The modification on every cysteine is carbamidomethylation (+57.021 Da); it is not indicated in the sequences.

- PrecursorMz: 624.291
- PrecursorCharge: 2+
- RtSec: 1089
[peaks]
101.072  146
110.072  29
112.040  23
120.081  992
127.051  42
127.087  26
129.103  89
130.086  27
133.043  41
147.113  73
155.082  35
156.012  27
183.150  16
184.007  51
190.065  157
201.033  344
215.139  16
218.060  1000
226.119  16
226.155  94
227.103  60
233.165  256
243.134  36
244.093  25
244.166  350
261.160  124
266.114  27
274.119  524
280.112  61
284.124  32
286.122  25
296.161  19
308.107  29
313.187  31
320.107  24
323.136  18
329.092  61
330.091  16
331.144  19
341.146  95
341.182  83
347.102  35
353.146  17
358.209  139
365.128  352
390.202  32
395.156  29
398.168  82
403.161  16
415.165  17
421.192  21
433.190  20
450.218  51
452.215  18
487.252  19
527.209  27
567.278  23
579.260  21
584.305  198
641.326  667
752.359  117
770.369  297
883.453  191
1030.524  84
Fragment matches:
- immonium F, 120.081
- int GP-CO, 127.087
- y1-H2O, 129.103
- y1-NH3, 130.086
- immonium C(cam), 133.043
- y1, 147.113
- int GP, 155.082
- a2, 190.065
- int LE-CO, 215.139
- b2, 218.060
- y2-H2O, 226.155
- int PE, 227.103
- int FL-CO, 233.165
- int LE, 243.134
- int EN, 244.093
- y2, 244.166
- int FL, 261.160
- int EGP-H2O, 266.114
- int CF-CO, 280.112
- int EGP, 284.124
- int CF, 308.107
- int PEN-H2O, 323.136
- int PEN, 341.146
- y3-NH3, 341.182
- y3, 358.209
- b3, 365.128
- int FLE, 390.202
- int GPEN, 398.168
- int CFL, 421.192
- y4, 487.252
- y5-NH3, 567.278
- y5, 584.305
- y6, 641.326
- y7-H2O, 752.359
- y7, 770.369
- y8, 883.453
- y9, 1030.524
Best match: GCFLEGPENPK - 99%
Mods: only the fixed ones | Theoretical neutral mass: 1246.5652 Da | Explained intensity: 78% | Bonds covered: 9 of 10 | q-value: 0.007 | Source protein: Chitin-binding protein CbpD (cbpD, Q9I589) | Position in protein: 38-48 | Protein's organism: Pseudomonas aeruginosa | Cleavage: one end was not made by the enzyme | Residues whose order the peaks leave open: G1-C2

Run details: In terms of species, the sample is from Pseudomonas aeruginosa. Post-translational modifications of the lytic polysaccharide monooxygenase CbpD from Pseudomonas aeruginosa were characterised by mass spectrometry. The purified protein was digested with trypsin or chymotrypsin. Recorded for this sample: material: purified CbpD protein. Peptides were generated by digestion with trypsin. Spectrometer: Q Exactive.